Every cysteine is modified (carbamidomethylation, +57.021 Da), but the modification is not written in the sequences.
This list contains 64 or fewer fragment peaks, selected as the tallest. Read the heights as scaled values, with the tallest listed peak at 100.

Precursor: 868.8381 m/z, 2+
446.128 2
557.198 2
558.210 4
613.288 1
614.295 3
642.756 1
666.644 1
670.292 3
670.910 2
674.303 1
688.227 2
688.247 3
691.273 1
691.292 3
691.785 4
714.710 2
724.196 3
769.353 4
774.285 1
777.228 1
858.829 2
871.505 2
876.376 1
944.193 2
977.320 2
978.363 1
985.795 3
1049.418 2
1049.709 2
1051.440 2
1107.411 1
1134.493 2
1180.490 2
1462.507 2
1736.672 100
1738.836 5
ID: LY[+79.9663]EAMCEFHEAEK
Estimated confidence: 90%
Other contenders: n/a
Modified residues: phosphorylation on Y2 | Chemical formula: C72H106N17O27PS2 | Theoretical neutral mass: 1735.6623 Da | Precursor error: -0.4 ppm | Bond coverage: 4 of 12 | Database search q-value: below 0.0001 | Species: Homo sapiens | Precursor neutral mass: 1735.662 Da
Matched peaks: 613.29 = y5+ | 1049.42 = y8+ | 1180.49 = y9+ | 557.20 = b4+ | 688.25 = b5+ | 977.32 = b7+ | 1736.67 = precursor+

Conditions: Organism: Homo sapiens. Recorded for this sample: strain: HEK293T; material: cell lysate; extract: TiO2 phosphopeptide enrichment. Digestion of the proteins employed trypsin.